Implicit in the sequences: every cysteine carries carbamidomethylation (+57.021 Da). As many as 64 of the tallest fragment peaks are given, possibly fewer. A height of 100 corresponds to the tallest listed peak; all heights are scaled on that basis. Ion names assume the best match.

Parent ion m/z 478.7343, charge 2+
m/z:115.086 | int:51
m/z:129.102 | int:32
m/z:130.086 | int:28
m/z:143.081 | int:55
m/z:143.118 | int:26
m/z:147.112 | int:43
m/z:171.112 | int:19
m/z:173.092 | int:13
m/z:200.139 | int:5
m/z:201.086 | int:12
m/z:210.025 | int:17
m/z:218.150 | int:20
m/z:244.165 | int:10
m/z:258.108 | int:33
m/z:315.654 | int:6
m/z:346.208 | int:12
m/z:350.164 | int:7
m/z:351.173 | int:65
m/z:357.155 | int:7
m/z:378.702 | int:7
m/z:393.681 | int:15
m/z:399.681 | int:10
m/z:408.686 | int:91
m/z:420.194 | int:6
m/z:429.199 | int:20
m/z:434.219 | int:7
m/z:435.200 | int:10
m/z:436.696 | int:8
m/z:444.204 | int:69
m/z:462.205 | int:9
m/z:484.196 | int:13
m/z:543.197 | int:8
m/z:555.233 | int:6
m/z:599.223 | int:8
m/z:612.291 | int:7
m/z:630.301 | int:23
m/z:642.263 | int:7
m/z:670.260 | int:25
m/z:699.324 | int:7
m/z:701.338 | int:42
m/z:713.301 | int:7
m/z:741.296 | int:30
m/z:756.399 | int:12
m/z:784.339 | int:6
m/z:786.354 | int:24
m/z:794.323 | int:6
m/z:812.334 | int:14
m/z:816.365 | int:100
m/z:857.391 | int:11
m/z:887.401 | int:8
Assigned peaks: 147.112 (y1 +K), 244.165 (y2 +P), 612.291 (y5 +HCA), 699.324 (y6 +S), 350.164 (y6^2+), 786.354 (y7 +S), 393.681 (y7^2+), 857.391 (y8 +A), 429.199 (y8^2+), 171.112 (b2 +VA), 642.263 (b6), 713.301 (b7 +A), 357.155 (b7^2+), 129.102 (y1-H2O), 130.086 (y1-NH3), 420.194 (y8-H2O^2+), 143.118 (a2)
Putative IDs:
- VASSHCAPK - 0.99
Modifications: only the fixed ones
Monoisotopic mass: 955.4546 Da
Mass error: -0.5 ppm
Matched intensity: 25%
Backbone bonds with an ion: 7 of 8
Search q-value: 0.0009

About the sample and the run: Proteins were subjected to digestion with trypsin. Source instrument: Orbitrap Astral.